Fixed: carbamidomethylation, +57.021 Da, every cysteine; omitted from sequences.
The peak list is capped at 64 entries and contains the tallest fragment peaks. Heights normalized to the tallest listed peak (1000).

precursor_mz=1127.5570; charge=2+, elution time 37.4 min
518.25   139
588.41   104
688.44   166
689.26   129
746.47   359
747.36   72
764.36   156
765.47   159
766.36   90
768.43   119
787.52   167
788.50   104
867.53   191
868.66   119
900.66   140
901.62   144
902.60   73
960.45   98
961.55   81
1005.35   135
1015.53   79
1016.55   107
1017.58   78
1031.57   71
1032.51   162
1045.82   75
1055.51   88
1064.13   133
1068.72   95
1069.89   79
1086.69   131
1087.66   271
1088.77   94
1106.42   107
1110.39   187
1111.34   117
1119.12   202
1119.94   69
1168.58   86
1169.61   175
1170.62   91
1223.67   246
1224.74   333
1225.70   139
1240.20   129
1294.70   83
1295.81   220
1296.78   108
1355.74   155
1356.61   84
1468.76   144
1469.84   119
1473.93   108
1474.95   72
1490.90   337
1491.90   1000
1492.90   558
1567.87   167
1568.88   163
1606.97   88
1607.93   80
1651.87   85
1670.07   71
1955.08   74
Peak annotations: [(688.44, "y6"), (787.52, "y7 +V"), (900.66, "y8 +I"), (1015.53, "y9 +D"), (1086.69, "y10 +A"), (1223.67, "y11 +H"), (1294.70, "y12 +A"), (1490.90, "y14 +PV"), (764.36, "b7"), (960.45, "b9 +PV"), (1031.57, "b10 +A"), (1168.58, "b11 +H"), (1473.93, "y14-NH3"), (788.50, "y7 M+1"), (1474.95, "y14-NH3 M+1")]
Candidate: VFTGDEDPVAHADIVTTTTHK
Match confidence: 90%
Other possibilities: none in contention
Mods: none
Calculated mass: 2253.0913 Da
Precursor mass error: +3.6 ppm
Intensity explained: 21%
Cleavages seen: 8 of 20
Protein match: Serine hydroxymethyltransferase (glyA, U1FBK2)
Residues: 264-284
Organism: Cutibacterium granulosum

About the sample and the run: Source organism: Cutibacterium granulosum DSM 20700. Digestion was done with trypsin. Note that the data were acquired on Orbitrap Fusion Lumos with CID fragmentation. The fragment scans are low resolution (about ±0.5 m/z).